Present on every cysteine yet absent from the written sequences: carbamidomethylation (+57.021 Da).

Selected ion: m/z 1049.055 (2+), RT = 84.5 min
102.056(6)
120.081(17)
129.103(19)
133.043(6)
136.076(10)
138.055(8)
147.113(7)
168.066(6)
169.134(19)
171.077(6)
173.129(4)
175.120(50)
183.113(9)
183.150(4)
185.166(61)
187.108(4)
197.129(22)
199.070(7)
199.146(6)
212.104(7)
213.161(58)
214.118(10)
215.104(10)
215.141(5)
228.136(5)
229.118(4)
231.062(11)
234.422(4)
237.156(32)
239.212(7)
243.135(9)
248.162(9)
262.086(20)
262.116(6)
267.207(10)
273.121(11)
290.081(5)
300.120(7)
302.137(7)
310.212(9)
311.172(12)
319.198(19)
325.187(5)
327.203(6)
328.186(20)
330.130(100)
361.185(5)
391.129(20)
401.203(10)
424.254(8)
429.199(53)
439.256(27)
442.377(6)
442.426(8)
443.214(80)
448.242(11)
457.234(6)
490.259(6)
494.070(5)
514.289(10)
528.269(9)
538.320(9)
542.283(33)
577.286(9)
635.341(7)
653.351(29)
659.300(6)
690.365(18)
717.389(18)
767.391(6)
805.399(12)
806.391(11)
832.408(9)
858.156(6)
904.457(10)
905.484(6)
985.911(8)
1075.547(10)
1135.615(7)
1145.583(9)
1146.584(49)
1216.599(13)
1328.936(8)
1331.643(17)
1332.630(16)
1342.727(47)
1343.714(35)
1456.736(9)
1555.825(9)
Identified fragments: 102.056 immonium E, 129.103 y1-H2O+, 147.113 y1+, 185.166 a2+, 213.161 b2+, 248.162 y2+, 302.137 int(EAT), 310.212 int(PVL), 311.172 int(VNP), 319.198 y3+, 328.186 b3+, 330.130 int(VDD), 424.254 int(NPVL), 429.199 int(VDDV), 439.256 int(PVLE), 443.214 b4+, 448.242 y4+, 514.289 a5+, 542.283 b5+, 577.286 y5+, 653.351 int(PVLEVD), 690.365 y6+, 805.399 y7+, 904.457 y8+, 1146.584 y10+, 1342.727 y12+, 1456.736 y13+, 1555.825 y14+
ID: IVDDVVNPVLEVDIEEATK
Estimated probability: 99%
Elemental formula: C92H153N21O34; Monoisotopic mass: 2096.0889 Da; Backbone bonds with an ion: 15 of 18; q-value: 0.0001; Protein: Transcription termination/antitermination protein NusA (nusA, A0AA87TFX8); Neutral mass: 2096.095 Da; Order not fixed by the main ion series: I1-V2, P8-V9, L10-E11

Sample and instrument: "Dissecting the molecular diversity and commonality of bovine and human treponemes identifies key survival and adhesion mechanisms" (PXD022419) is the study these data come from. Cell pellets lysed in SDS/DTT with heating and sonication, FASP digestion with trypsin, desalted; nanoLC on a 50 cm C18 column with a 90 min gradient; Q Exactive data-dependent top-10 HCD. The sample: organism: Treponema sp. T19; material: cell pellet. Digestion: trypsin. Instrument for these spectra: Q Exactive.